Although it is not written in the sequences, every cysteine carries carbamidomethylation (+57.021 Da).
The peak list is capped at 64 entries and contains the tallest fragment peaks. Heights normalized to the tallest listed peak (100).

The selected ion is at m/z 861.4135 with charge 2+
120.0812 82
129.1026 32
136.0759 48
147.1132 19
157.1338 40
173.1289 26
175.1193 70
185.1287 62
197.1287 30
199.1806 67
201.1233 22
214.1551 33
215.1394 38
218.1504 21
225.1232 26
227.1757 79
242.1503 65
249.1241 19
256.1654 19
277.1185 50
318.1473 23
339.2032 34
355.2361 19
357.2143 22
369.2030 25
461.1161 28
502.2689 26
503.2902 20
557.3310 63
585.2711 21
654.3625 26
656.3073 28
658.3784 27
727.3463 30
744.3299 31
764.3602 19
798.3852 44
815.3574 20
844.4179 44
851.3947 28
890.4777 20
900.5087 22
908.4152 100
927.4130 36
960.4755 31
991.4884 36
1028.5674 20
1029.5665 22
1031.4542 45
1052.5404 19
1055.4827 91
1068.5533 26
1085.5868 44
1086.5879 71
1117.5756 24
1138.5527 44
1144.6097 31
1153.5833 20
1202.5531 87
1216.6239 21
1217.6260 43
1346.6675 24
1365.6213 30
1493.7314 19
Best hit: ALATYFFGSEEAM(+15.99)IR
Conf.: firm, 99%
Chemical formula: C78H116N18O24S
Theoretical neutral mass: 1720.8131 Da
Cleavages seen: 9 of 14
Marked peaks:
120.0812 82 F immonium
129.1026 32 unassigned
136.0759 48 Y immonium
147.1132 19 unassigned
157.1338 40 a2
173.1289 26 unassigned
175.1193 70 y1
185.1287 62 b2
197.1287 30 unassigned
199.1806 67 unassigned
201.1233 22 unassigned
214.1551 33 unassigned
215.1394 38 unassigned
218.1504 21 unassigned
225.1232 26 unassigned
227.1757 79 unassigned
242.1503 65 unassigned
249.1241 19 unassigned
256.1654 19 b3
277.1185 50 unassigned
318.1473 23 unassigned
339.2032 34 b4-H2O
355.2361 19 unassigned
357.2143 22 b4
369.2030 25 unassigned
461.1161 28 unassigned
502.2689 26 b5-H2O
503.2902 20 unassigned
557.3310 63 unassigned
585.2711 21 unassigned
654.3625 26 unassigned
656.3073 28 unassigned
658.3784 27 unassigned
727.3463 30 unassigned
744.3299 31 unassigned
764.3602 19 y6
798.3852 44 unassigned
815.3574 20 unassigned
844.4179 44 y8-CH4SO
851.3947 28 y7
890.4777 20 unassigned
900.5087 22 unassigned
908.4152 100 y8
927.4130 36 unassigned
960.4755 31 unassigned
991.4884 36 y9-CH4SO
1028.5674 20 unassigned
1029.5665 22 unassigned
1031.4542 45 unassigned
1052.5404 19 unassigned
1055.4827 91 y9
1068.5533 26 unassigned
1085.5868 44 unassigned
1086.5879 71 unassigned
1117.5756 24 unassigned
1138.5527 44 y10-CH4SO
1144.6097 31 unassigned
1153.5833 20 unassigned
1202.5531 87 y10
1216.6239 21 unassigned
1217.6260 43 unassigned
1346.6675 24 unassigned
1365.6213 30 y11
1493.7314 19 unassigned
Likely co-fragmented peptide: ILFEMGGAEITPEIAK/2 at m/z 859.96, with y1 = 147.11, y2 = 218.15, b2 = 227.18, b4 = 503.29, y5 = 557.33, y6 = 658.38, y8 = 900.51, y10 = 1028.57, y11 = 1085.59, y12 = 1216.62

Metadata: Experimental condition: organism: Synechococcus; treatment: cyanophage infection. Protein cleavage by trypsin. How were the spectra acquired? On Q Exactive, using HCD.